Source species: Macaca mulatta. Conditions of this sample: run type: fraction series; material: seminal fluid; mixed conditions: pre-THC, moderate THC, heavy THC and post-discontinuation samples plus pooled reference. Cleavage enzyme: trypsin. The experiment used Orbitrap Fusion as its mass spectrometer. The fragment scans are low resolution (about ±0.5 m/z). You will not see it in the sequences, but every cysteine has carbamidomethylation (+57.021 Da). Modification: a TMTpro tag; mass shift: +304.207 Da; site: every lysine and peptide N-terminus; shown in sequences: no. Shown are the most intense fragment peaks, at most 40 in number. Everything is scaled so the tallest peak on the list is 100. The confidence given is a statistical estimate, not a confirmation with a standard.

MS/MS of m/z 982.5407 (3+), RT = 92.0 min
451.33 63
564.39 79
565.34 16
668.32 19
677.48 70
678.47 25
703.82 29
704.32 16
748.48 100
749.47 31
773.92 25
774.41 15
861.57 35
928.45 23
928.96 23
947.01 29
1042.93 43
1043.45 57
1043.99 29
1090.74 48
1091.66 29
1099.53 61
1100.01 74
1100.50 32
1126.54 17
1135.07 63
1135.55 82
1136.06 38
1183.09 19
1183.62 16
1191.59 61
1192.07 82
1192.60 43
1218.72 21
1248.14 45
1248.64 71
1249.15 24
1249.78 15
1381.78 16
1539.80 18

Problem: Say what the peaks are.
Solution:
451.33  y(1)+
564.39  y(2)+
677.48  y(3)+
748.48  y(4)+
861.57  y(5)+
1090.74  y(7)+
1218.72  y(8)+
1381.78  y(9)+
1539.80  y(11)+
668.32  b(8)++
703.82  b(9)++
928.96  b(13)++
1043.45  b(15)++
1100.01  b(16)++
1135.55  b(17)++
1192.07  b(18)++
1248.64  b(19)++
773.92  b(11)-H2O++
1183.09  b(18)-NH3++ or b(18)-H2O++
565.34  y(2)+ isotope
749.47  y(4)+ isotope
1091.66  y(7)+ isotope

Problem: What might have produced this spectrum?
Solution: {"IIFHENYNAGTYQNDIALIK": "near certain, 99%"}

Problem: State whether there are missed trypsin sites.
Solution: No.

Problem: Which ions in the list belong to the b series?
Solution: b8, b9, b13, b15, b16, b17, b18 and b19.